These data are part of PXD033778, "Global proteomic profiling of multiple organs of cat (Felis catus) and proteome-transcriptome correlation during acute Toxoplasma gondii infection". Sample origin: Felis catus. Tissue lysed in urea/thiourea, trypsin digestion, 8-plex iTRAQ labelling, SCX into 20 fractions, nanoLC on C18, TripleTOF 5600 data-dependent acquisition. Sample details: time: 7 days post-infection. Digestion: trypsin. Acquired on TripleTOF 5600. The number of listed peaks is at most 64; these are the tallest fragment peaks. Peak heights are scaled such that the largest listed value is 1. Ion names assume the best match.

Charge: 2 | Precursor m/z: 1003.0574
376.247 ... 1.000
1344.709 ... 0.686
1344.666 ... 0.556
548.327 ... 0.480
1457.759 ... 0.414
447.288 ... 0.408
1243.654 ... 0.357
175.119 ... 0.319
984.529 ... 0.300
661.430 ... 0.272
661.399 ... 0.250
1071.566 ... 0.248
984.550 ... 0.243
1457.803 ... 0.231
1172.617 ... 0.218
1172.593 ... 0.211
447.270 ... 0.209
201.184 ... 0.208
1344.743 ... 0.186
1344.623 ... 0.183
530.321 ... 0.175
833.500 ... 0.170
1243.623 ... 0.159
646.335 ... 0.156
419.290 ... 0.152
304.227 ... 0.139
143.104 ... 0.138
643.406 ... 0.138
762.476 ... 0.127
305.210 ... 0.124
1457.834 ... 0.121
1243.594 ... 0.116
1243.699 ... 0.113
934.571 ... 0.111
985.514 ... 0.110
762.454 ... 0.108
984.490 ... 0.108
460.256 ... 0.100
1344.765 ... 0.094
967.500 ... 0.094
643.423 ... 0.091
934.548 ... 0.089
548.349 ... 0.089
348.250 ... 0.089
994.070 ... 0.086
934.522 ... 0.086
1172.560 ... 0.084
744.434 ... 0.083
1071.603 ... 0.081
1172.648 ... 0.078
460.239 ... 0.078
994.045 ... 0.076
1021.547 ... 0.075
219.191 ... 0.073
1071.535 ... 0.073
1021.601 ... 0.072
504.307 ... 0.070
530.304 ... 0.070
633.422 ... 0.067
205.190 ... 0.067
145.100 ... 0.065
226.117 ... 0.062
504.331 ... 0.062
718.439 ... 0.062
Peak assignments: y1 +R at 175.119, y4 +GLD at 460.256, y5 +W at 646.335, y9 at 984.529, y10 +S at 1071.566, y11 +T at 1172.617, y12 +A at 1243.654, y13 +T at 1344.709, y14 +I at 1457.759, b1 +[iTRAQ8plex]-A at 376.247, b2 +A at 447.288, b3 +T at 548.327, b4 +I at 661.430, b5 +T at 762.476, b6 +A at 833.500, b7 +T at 934.548, b8 +S at 1021.601, y9-NH3 at 967.500, b3-H2O at 530.321, b4-H2O at 643.406, a1 at 348.250, a2 at 419.290, parent-H2O^2 at 994.045
Top candidate: [iTRAQ8plex]-AATITATSPGALWGLDR (very high)
Mods: an iTRAQ 8-plex tag on the N-terminus; Chemical formula: C82[13C]7H145N24[15N]O27; Mass error: +2.8 ppm; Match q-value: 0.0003; From protein: Cyclic nucleotide-binding domain-containing protein (PRKAR2B, A0ABI7XAI9); Residues: 433-449